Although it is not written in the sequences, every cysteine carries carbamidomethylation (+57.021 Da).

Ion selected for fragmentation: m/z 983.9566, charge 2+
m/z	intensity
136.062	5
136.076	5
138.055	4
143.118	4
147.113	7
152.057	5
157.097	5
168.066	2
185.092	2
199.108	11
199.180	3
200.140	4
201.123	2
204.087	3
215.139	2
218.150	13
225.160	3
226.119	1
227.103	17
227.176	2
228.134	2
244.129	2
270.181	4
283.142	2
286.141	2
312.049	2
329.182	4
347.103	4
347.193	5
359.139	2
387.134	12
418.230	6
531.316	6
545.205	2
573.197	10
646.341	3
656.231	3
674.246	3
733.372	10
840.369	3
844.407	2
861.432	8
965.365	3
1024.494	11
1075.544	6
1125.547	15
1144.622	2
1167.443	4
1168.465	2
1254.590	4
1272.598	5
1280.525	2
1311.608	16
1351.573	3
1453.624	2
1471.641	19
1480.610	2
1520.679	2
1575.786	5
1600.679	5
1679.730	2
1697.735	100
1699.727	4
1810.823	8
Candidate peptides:
#1 GVIPECGETYQSDLAEAK: 99%
PTMs: only the fixed ones; Monoisotopic mass: 1965.8990 Da; Mass error: -0.2 ppm; Share of listed intensity explained: 78%; Species: Mus musculus; Precursor neutral mass: 1965.899 Da; Specificity: one end was not made by the enzyme; Stretches of unproven order: G1-V2
Identified fragments: imm(Y) 136.076 | y1 147.113 | b2 157.097 | internal PE-CO 199.108 | y2-H2O 200.140 | y2-NH3 201.123 | y2 218.150 | internal PE 227.103 | b3 270.181 | y3-H2O 329.182 | internal ECG 347.103 | y3 347.193 | internal PEC 387.134 | y4 418.230 | y5 531.316 | internal PECGE 573.197 | y6 646.341 | internal PECGET 674.246 | y7 733.372 | y15-H2O++ 840.369 | y8-NH3 844.407 | y8 861.432 | y9 1024.494 | y10 1125.547 | y11 1254.590 | y12 1311.608 | y13-H2O 1453.624 | y13 1471.641 | y14 1600.679 | y15-H2O 1679.730 | y15 1697.735 | y16 1810.823

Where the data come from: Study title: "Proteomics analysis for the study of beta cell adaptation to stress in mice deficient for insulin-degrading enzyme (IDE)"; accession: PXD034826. Biological source: Mus musculus. Sample details: strain: NOD; material: pancreatic islets. enzyme=trypsin. The experiment used timsTOF as its mass spectrometer. Where isotope peaks gave a fragment's charge, it was converted to its singly charged m/z.